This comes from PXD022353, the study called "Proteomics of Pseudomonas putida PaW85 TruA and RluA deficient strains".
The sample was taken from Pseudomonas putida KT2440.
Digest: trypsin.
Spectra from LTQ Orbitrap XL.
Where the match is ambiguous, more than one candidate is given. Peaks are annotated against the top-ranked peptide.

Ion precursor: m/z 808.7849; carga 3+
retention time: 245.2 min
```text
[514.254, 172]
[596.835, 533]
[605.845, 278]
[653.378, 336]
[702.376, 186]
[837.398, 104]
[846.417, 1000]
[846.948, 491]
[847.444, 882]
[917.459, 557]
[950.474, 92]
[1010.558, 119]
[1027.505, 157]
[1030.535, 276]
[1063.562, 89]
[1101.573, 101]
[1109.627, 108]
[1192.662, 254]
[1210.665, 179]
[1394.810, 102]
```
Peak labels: {"y8": 846.417, "y9": 917.459, "b12-H2O^2": 596.835, "b13-H2O^2": 653.378, "b12^2": 605.845, "y10": 1030.535, "b12-H2O": 1192.662, "b12": 1210.665, "b10": 1010.558, "b11": 1109.627, "b14": 1394.810, "y11": 1101.573}
Suggested sequence: AVIDGLRADVVTLALAGDIDEVAK [0.90]
Mass error: +2.4 ppm
Explained intensity: 64%
Cleavages seen: 7 of 23
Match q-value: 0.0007
Protein's organism: Pseudomonas putida
Observed mass: 2423.333 Da
Stretches of unproven order: A1-V10, G17-K24